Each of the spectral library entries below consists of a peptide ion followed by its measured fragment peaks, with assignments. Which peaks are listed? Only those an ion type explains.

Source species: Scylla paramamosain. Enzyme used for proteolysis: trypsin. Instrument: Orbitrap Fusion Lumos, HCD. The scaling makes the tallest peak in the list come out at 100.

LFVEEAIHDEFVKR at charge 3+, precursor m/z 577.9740
[
120.081		100 "Imm-F"
110.071		45 "Imm-H"
175.119		37 "y1"
233.165		29 "a2"
930.480		27 "y7"
793.421		25 "y6"
678.393		24 "y5"
229.118		16 "internal VE"
465.744		14 "y7++"
201.124		14 "internal VE-CO"
219.149		14 "internal FV-CO"
253.094		13 "internal HD"
549.351		10 "y4"
1043.565		9 "y8"
261.160		8 "b2"
259.093		8 "internal EE"
102.055		8 "Imm-E"
245.077		7 "internal DE"
158.093		7 "y1-NH3"
529.204		7 "internal HDEF"
330.130		6 "internal EEA"
382.136		6 "internal HDE"
358.161		6 "internal VEE"
241.083		6 "internal EE-H2O"
312.120		5 "internal EEA-H2O"
286.188		5 "y2-NH3"
247.144		5 "internal FV"
231.098		5 "internal EE-CO"
112.087		4 "Imm-R-NH3"
364.126		4 "internal HDE-H2O"
392.146		4 "internal DEF"
251.151		4 "internal IH"
1114.607		4 "y9"
]
Confidence: 0.99